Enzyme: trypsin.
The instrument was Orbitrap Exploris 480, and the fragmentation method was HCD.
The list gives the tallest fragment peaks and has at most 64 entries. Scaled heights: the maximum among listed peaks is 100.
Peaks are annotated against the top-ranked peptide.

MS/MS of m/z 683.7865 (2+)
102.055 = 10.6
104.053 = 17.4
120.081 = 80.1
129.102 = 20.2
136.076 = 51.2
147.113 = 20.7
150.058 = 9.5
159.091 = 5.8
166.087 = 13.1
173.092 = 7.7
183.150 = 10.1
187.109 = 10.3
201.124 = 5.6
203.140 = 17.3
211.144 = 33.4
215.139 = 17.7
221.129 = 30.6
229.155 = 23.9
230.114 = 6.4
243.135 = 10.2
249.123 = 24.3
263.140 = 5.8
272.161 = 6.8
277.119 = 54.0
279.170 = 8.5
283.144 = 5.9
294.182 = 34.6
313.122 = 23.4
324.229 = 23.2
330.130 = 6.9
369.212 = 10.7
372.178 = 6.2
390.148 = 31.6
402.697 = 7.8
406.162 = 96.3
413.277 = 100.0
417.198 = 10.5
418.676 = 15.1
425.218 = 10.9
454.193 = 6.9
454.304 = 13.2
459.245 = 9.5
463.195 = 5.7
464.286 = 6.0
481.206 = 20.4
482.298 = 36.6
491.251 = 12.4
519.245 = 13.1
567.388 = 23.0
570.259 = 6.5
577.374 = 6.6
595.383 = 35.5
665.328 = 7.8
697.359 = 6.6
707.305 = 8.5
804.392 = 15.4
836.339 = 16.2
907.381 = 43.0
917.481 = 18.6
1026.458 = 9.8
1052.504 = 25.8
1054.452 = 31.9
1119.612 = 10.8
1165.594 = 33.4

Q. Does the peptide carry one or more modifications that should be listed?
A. No reportable modification.

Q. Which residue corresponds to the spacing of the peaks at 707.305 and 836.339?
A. The spacing comes out at 129.034. That corresponds to glutamate (E), residue mass 129.043.

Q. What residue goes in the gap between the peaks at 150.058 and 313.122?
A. The two peaks differ by 163.064; this matches tyrosine (Y), residue mass 163.063.

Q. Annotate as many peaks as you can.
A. 150.058 -> y1, 313.122 -> y2, 481.206 -> b4, 707.305 -> b6, 836.339 -> b7, 418.676 -> b7^2, 907.381 -> b8, 454.193 -> b8^2, 1054.452 -> b9, 463.195 -> b4-18, 1026.458 -> a9, 330.130 -> internal-EEA, 102.055 -> immonium E, 104.053 -> immonium M, 120.081 -> immonium F, 136.076 -> immonium Y

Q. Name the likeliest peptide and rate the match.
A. HDDLPEEAFYM
Certainty: almost certain

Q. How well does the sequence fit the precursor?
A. Calculation gives m/z 683.7846, hence an error of +2.7 ppm.

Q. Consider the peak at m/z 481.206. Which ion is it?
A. The signal at m/z 481.206 corresponds to b4, namely the first 4 residues (HDDL), charge 1+.